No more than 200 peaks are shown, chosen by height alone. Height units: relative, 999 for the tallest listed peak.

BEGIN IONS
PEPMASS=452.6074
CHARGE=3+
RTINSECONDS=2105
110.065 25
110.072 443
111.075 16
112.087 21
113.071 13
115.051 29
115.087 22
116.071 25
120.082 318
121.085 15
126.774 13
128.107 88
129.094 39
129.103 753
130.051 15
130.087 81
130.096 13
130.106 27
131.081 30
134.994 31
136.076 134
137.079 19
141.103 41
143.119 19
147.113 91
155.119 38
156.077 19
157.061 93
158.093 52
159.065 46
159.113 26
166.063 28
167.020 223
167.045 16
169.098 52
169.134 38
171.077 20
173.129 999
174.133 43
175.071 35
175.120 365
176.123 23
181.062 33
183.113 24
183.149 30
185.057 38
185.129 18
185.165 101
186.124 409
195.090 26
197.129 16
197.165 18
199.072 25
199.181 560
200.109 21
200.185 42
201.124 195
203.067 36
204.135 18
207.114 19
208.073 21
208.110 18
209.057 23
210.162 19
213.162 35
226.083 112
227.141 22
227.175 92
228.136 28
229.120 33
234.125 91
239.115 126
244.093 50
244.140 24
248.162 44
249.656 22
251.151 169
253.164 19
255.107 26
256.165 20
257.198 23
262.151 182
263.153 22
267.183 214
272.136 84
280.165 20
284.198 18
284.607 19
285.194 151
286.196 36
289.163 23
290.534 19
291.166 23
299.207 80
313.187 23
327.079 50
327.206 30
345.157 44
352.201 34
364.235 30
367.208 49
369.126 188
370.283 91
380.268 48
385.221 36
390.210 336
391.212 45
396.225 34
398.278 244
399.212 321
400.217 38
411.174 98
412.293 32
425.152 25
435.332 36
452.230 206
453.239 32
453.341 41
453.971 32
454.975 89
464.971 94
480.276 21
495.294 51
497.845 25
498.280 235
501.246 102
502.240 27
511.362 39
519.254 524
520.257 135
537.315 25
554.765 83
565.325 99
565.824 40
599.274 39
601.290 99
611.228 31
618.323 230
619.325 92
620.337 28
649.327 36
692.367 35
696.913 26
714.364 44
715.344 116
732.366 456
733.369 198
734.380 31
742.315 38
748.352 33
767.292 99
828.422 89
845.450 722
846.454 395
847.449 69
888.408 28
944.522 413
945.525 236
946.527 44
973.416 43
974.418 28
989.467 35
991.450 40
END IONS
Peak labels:
  175.12 y1
  289.16 y2
  390.21 y3
  519.25 y4
  618.32 y5
  732.37 y6
  845.45 y7
  944.52 y8
  284.20 b3
  412.29 b4
  511.36 b5
  158.09 y1-NH3
  272.14 y2-NH3
  501.25 y4-H2O
  601.29 y5-NH3
  715.34 y6-NH3
  828.42 y7-NH3
  143.12 a2
  299.21 int(GIK)
  327.21 int(VIN)
  398.28 int(GIKV)
  112.09 Imm-R-NH3
  176.12 y1 13C
  391.21 y3 13C
  520.26 y4 13C
  619.33 y5 13C
  733.37 y6 13C
  846.45 y7 13C
  945.53 y8 13C
  946.53 y8 13C2
Proposed peptide: LGIKVINVETNR [high]
Calculated monoisotopic mass: 1354.7932 Da
Bonds covered: 9 of 11
Species: Homo sapiens
Measured neutral mass: 1354.800 Da
Stretches of unproven order: L1-I3

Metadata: Sample source (organism): Homo sapiens. Method used for fragmentation: HCD.